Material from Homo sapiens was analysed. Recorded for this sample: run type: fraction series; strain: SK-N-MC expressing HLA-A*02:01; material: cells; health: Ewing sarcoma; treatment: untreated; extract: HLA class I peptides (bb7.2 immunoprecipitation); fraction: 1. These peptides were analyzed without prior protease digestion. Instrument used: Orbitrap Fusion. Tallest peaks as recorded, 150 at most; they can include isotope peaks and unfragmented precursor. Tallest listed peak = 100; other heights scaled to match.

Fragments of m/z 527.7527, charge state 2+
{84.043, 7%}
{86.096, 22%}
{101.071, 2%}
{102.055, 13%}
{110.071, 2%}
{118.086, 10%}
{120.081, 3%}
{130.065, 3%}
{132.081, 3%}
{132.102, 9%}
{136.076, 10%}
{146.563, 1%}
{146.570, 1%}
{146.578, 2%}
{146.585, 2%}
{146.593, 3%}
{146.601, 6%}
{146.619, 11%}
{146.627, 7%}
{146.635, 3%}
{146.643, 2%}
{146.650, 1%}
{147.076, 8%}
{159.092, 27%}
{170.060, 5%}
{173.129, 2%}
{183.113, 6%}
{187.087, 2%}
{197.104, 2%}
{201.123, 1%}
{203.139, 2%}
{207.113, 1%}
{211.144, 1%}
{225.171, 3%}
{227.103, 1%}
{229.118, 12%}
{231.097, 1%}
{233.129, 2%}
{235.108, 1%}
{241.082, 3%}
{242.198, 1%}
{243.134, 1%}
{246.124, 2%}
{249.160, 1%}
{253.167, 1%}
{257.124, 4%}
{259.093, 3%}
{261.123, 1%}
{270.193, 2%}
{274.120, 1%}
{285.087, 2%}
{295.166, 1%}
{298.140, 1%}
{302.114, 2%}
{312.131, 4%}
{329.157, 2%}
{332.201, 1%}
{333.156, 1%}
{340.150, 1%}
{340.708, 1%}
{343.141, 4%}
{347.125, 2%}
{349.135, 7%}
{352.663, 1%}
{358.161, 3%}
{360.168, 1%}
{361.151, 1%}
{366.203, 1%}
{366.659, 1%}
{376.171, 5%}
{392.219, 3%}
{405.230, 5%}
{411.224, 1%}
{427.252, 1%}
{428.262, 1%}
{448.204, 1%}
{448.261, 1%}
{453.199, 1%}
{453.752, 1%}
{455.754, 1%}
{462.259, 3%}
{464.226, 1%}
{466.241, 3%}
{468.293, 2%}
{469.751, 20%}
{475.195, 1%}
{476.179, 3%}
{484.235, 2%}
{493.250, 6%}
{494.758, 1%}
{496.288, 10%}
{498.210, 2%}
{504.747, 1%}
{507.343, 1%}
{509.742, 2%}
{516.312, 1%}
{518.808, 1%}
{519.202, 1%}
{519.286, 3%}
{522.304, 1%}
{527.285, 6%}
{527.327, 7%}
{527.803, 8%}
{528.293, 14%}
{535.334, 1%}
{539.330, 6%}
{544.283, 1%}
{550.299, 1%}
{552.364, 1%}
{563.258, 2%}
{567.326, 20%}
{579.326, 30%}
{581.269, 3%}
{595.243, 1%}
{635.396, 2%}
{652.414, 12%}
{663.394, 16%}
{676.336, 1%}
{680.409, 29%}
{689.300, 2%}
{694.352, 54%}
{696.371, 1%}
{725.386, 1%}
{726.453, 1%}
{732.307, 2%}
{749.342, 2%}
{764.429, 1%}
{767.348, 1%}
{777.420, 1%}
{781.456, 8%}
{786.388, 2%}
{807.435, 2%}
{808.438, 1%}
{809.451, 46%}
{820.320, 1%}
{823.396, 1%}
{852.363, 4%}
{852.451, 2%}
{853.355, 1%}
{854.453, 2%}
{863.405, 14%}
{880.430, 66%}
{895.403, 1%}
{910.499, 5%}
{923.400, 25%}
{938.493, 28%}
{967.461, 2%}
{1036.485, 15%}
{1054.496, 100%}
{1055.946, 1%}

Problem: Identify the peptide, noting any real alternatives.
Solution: SSWDGRYAL [0.99]

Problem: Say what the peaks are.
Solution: 86.096 imm. L/I; 132.102 y1; 136.076 imm. Y; 147.076 a2; 159.092 imm. W; 203.139 y2; 329.157 internal DGR; 333.156 a3; 343.141 b3-H2O; 361.151 b3; 366.203 y3; 453.199 b8-H2O++; 476.179 b4; 484.235 y8++; 522.304 y4; 579.326 y5; 676.336 y6-H2O; 689.300 b6; 694.352 y6; 852.363 b7; 863.405 y7-NH3; 880.430 y7; 895.403 a8; 923.400 b8; 967.461 y8; 1054.496 precursor

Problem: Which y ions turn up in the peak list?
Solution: y1, y2, y3, y4, y5, y6, y7 and y8.

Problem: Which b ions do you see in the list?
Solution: b3, b4, b6, b7 and b8.